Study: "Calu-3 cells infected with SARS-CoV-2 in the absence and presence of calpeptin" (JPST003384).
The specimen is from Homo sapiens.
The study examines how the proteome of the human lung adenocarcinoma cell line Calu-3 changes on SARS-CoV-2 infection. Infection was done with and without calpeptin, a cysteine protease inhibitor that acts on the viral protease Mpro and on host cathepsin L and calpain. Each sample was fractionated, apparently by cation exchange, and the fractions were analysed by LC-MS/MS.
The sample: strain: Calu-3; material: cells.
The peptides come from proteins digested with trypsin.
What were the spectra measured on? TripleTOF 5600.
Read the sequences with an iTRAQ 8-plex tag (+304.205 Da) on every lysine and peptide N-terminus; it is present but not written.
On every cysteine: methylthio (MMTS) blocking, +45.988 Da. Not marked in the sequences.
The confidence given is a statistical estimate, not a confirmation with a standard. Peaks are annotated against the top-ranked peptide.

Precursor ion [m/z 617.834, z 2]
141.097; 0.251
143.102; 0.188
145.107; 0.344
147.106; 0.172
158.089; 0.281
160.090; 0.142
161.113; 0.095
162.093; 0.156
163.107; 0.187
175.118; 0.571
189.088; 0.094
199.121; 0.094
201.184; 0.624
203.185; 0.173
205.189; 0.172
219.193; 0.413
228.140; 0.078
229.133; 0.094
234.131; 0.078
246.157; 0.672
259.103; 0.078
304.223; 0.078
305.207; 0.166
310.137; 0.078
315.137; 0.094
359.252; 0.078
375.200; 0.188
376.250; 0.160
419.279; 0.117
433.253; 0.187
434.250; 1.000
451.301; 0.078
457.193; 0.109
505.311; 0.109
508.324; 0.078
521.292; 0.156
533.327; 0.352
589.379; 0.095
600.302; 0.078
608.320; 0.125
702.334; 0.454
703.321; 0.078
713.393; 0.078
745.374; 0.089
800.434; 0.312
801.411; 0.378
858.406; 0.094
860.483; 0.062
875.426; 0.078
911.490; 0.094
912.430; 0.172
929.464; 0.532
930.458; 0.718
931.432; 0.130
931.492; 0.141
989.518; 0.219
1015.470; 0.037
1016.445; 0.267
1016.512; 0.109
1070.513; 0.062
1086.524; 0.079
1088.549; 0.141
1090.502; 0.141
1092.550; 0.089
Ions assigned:
* 175.118 = y1
* 246.157 = y2
* 375.200 = y3
* 702.334 = y6
* 801.411 = y7
* 434.250 = b1
* 533.327 = b2
* 860.483 = b5
* 989.518 = b6
* 229.133 = y2-NH3
* 457.193 = internal PTEE
Candidates, best first:
1) EVPTEEAR 0.98
Modified residues: only the fixed ones; Elemental formula: C45[13C]7H87N14[15N]O19; Monoisotopic mass: 1233.6508 Da; Intensity explained: 32%; Bonds covered: 5 of 7; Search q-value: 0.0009; From protein: Ras-related protein Rab-25 (RAB25, P57735); Residues whose order the peaks leave open: P3-E5